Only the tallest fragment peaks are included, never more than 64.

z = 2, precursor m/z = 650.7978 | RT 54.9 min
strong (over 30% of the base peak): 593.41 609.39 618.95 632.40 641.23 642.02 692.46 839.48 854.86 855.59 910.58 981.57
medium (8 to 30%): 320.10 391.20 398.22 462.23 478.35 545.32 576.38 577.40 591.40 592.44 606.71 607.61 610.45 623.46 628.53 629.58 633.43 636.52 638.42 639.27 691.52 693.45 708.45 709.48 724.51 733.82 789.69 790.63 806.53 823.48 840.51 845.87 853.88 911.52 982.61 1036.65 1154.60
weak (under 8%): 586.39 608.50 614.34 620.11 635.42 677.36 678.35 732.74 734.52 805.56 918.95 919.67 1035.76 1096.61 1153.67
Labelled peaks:
320.10	b3
391.20	b4
462.23	b5
478.35	y4
576.38	y5-NH3
591.40	b6-H2O
593.41	y5
609.39	b6
610.45	b6 M+1
642.02	prec-H2O++
692.46	y6
693.45	y6 M+1
708.45	b7
709.48	b7 M+1
823.48	b8
839.48	y7
840.51	y7 M+1
910.58	y8
911.52	y8 M+1
981.57	y9
982.61	y9 M+1
1096.61	y10
1153.67	y11
1154.60	b11
Match: M[Oxidation]GDAAFVDSMIK (confidence 0.99)
Monoisotopic mass: 1299.5839 Da
Backbone bonds with an ion: 9 of 11
Species: Clostridioides difficile
Measured neutral mass: 1299.581 Da

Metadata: The sample comes from Clostridioides difficile 630. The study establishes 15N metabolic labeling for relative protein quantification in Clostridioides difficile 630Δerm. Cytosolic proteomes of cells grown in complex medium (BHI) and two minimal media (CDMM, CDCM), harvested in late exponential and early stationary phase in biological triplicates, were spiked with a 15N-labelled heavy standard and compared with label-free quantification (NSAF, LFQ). Cytosolic protein from sonicated cells, 14N sample mixed 1:1 with 15N heavy standard, SDS-PAGE with 10 gel slices, in-gel trypsin digestion, iRT peptides; nanoLC C18 80 min gradient, LTQ Orbitrap Velos Pro, top-20 DDA. The sample: strain: 630Δerm; material: cells; extract: cytosolic protein fraction; medium: brain heart infusion (BHI) complex medium; time: late exponential phase; internal standard: 15N-labelled cells grown on 15N-CDCM. Proteolytic enzyme: trypsin. The measurements used LTQ Orbitrap Velos as the mass spectrometer and CID for fragmentation. Low-resolution MS/MS; allow 0.5 m/z on fragment masses.